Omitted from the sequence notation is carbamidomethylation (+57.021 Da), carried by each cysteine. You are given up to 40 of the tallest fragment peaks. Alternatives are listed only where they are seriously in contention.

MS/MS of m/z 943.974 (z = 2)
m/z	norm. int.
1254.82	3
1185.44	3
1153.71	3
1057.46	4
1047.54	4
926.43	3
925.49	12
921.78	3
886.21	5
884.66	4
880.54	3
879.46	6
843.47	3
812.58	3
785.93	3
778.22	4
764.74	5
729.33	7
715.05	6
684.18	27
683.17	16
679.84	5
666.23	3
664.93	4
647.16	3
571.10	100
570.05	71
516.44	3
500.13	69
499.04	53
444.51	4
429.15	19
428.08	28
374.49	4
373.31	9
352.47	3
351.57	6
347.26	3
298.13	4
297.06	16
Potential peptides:
#1 ALFTTVTNVSFDDESIK (prob. 90%)
Molecular formula: C84H131N19O30 | Theoretical neutral mass: 1885.9309 Da | Matched intensity: 1% | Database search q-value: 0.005 | Precursor neutral mass: 1885.933 Da
Assigned peaks:
m/z 347.26: y3
m/z 516.44: b5-H2O

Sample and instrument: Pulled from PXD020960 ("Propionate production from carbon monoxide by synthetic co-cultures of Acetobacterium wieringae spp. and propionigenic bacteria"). The study's record names Acetobacterium wieringae and Anaerotignum neopropionicum DSM 3847. Peptides were generated by digestion with trypsin. Run on LTQ Orbitrap, fragmented with CID. Fragments were measured at unit resolution, so match them within 0.5 m/z.